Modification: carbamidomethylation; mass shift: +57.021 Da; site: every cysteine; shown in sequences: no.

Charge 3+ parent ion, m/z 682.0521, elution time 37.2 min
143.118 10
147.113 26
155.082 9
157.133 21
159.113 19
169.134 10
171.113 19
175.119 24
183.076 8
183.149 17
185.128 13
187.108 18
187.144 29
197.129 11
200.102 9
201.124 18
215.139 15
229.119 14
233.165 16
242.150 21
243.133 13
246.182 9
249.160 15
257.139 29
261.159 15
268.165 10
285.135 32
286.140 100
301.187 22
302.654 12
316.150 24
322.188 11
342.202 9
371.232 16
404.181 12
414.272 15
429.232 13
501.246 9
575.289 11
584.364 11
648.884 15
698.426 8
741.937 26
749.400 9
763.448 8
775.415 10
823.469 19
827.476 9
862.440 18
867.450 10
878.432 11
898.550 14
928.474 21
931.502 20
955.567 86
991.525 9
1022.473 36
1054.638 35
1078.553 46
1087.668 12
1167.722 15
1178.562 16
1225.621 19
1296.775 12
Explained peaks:
| m/z | ion |
|---|---|
| 143.118 | a2 |
| 147.113 | y1 |
| 159.113 | y3 2+ |
| 171.113 | b2 |
| 246.182 | y2 |
| 268.165 | int PAV |
| 286.140 | b3 |
| 316.150 | int SVE |
| 342.202 | int VEL |
| 414.272 | y4 |
| 429.232 | int SVEL |
| 584.364 | y12 2+ |
| 648.884 | y13 2+ |
| 698.426 | y14 2+ |
| 741.937 | y15 2+ |
| 823.469 | y16 2+ |
| 898.550 | y9 |
| 955.567 | y10 |
| 1054.638 | y11 |
| 1167.722 | y12 |
| 1296.775 | y13 |
Proposed sequence: LGDLYSVELVGGGTRIPAVK
Confidence: firm, 99%
Alternatives: -
Mods: none
Elemental formula: C92H154N24O28
Calculated mass: 2043.1364 Da
Mass error: -1.0 ppm
Matched intensity: 41%
Observed mass: 2043.134 Da
Order taken from the database: L1-G2, G12-I16

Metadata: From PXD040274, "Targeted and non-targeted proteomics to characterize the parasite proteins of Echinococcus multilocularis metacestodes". Biological source: Echinococcus multilocularis. Sample details: material: metacestode vesicle tissue; method: nanoLC C18, Q Exactive, data-dependent label-free. The protease here was trypsin. Ions fragmented via HCD.